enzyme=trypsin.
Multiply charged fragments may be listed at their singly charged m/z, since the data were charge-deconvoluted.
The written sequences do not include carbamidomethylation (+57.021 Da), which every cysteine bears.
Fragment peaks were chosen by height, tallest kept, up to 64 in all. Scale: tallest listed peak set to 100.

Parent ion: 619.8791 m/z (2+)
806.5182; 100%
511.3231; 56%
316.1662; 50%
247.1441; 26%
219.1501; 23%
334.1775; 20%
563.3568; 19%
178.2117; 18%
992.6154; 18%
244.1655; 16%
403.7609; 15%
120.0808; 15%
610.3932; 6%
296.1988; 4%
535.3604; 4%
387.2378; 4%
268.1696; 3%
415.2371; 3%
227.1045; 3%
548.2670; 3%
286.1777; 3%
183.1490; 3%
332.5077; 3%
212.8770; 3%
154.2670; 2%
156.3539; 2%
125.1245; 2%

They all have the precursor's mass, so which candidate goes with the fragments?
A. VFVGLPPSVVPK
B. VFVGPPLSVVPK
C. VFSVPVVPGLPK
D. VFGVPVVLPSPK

The answer is VFSVPVVPGLPK, option C.

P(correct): 0.99
Annotated peaks: 120.0808 [immonium F] | 219.1501 [a2] | 244.1655 [y2] | 247.1441 [b2] | 296.1988 [int(VPV)] | 316.1662 [b3-H2O] | 334.1775 [b3] | 403.7609 [y8++] | 415.2371 [b4-H2O] | 511.3231 [y5] | 563.3568 [int(PVVPGL)] | 610.3932 [y6] | 806.5182 [y8] | 992.6154 [y10]